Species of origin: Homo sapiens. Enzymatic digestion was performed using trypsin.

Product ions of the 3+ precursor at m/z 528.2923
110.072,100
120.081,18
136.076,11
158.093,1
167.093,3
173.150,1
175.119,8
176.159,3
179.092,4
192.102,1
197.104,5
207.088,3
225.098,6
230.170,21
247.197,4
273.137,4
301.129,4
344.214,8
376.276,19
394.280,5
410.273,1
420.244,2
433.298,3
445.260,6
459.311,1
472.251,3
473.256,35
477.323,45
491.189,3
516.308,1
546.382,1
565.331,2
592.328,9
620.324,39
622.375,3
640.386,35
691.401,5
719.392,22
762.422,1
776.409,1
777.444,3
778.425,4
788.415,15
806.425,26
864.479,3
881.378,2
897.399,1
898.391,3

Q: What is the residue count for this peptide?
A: Residue count: 9.

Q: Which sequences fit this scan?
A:
1. (tmt)-NEFVSHYTK(tmt) | secure

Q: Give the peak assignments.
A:
mz,ion
110.07,immonium H
120.08,immonium F
136.08,immonium Y
197.10,int(SH-CO)
207.09,int(SH-H2O)
225.10,int(SH)
230.17,tag ion
273.14,int(HY-CO)
301.13,int(HY)
344.21,b1
376.28,y1
445.26,a2
459.31,y2-H2O
472.25,b6++
473.26,b2
477.32,y2
592.33,a3
620.32,b3
622.38,y3-H2O
640.39,y3
691.40,a4
719.39,b4
777.44,y4
778.43,a5
788.42,b5-H2O
806.43,b5
864.48,y5

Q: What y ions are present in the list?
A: y1, y2, y3, y4 and y5.